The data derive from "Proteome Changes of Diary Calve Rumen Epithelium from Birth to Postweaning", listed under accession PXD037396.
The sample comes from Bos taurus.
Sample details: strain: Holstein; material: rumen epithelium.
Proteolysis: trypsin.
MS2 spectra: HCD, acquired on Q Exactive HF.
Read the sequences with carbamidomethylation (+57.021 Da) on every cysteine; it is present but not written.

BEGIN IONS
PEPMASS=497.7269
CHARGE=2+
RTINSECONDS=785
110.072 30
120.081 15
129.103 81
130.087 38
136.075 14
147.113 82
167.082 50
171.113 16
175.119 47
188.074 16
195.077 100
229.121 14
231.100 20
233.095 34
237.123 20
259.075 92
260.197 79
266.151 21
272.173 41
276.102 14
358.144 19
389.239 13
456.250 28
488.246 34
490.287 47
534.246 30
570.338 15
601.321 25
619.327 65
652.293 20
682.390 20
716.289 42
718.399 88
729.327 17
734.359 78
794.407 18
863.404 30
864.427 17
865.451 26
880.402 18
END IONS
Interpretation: MESICQAR [90%]
Calculated monoisotopic mass: 993.4372 Da | Bonds covered: 4 of 7 | Protein: Nesprin-2 (SYNE2, F1MF78) | Location: 1933-1940 | Precursor neutral mass: 993.439 Da
Interpreted peaks:
y1 +R: 175.119
y4 +CQA: 534.246
y6 +SI: 734.359
y7 +E: 863.404
a2: 233.095
Likely co-fragmented peptide: QM(ox)VETELK [z=2] - y1 147.113, y2 260.197, b2 276.102, y3 389.239, y4 490.287, y5 619.327, y6 718.399